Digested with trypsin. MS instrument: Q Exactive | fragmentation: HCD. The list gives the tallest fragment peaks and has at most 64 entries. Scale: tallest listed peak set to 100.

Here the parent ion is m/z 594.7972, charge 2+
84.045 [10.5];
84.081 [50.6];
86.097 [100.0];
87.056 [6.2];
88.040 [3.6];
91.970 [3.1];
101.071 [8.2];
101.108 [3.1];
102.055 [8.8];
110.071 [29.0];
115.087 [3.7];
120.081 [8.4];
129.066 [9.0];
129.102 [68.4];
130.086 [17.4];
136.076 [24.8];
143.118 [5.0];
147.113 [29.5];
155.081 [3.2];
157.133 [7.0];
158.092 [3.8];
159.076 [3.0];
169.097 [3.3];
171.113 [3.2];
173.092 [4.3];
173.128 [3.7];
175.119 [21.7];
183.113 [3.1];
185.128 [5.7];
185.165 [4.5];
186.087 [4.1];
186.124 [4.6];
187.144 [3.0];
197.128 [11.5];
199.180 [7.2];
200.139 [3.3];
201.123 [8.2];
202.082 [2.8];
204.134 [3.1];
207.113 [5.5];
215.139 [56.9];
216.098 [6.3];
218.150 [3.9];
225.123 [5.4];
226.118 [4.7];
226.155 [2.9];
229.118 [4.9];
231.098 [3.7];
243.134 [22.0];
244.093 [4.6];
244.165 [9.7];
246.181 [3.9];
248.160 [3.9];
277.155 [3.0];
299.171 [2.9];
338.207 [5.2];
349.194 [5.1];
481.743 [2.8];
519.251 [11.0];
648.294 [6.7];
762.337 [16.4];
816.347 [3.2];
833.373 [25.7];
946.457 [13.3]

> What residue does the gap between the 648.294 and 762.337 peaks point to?
The spacing comes out at 114.043. That corresponds to asparagine (N), residue mass 114.043.

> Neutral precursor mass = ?
1187.580 Da, obtained as 2 × (m/z − 1.00728).

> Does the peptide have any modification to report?
Modifications to report: none.

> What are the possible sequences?
EIIANESQER
How sure: 0.99

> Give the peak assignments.
84.05: imm. E-18 | 86.10: imm. L/I | 87.06: imm. N | 101.07: imm. Q | 102.06: a1 | 157.13: internal IA-28 | 158.09: y1-17 | 175.12: y1 | 185.13: internal IA | 186.09: internal AN | 215.14: a2 | 216.10: internal SQ | 225.12: b2-18 | 243.13: b2 | 244.09: internal NE | 299.17: internal IAN | 338.21: b3-18 | 519.25: y4 | 648.29: y5 | 762.34: y6 | 816.35: y7-17 | 833.37: y7 | 946.46: y8